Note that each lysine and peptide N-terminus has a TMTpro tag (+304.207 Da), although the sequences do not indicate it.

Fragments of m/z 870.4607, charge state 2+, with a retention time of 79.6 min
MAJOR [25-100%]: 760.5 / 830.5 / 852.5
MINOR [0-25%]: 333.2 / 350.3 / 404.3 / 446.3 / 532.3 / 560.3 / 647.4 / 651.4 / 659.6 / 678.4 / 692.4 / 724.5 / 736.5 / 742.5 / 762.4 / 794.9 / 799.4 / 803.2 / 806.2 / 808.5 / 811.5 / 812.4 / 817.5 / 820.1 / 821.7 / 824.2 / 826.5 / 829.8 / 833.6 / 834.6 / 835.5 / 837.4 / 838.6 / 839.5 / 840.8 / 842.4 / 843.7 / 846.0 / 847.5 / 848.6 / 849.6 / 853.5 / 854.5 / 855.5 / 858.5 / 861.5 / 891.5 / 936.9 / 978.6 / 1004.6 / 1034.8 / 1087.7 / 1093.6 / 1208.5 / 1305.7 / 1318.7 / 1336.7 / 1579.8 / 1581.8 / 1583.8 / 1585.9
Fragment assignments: y6 at 736.5 | y8 +EL at 978.6 | y9 +D at 1093.6 | y10 +D at 1208.5 | y11 +Q at 1336.7 | b1 +V at 404.3 | b2 +Q at 532.3 | b3 +D at 647.4 | b4 +D at 762.4 | b5 +E at 891.5 | b6 +L at 1004.6 | b9 +TAE at 1305.7 | y11-H2O at 1318.7 | b7-H2O at 1087.7 | precursor-H2O++ at 861.5
Peptide candidates:
#1 VQDDELTAEFLR - 99%
Mods: only the fixed ones | Molecular formula: C70[13C]7H123N17[15N]2O26 | Monoisotopic mass: 1738.9062 Da | Mass error: +0.4 ppm | Intensity explained: 19% | Bonds covered: 7 of 11 | Organism: Drosophila melanogaster | Stretches of unproven order: T7-E9, F10-R12

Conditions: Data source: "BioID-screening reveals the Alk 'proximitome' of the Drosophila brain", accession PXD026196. The sample material stems from Drosophila melanogaster. Experimental condition: material: larval brain; extract: streptavidin pull-down of biotinylated proteins. Digestion was done with trypsin. How were the spectra acquired? On Orbitrap Fusion Lumos, using CID. The fragment scans are low resolution (about ±0.5 m/z).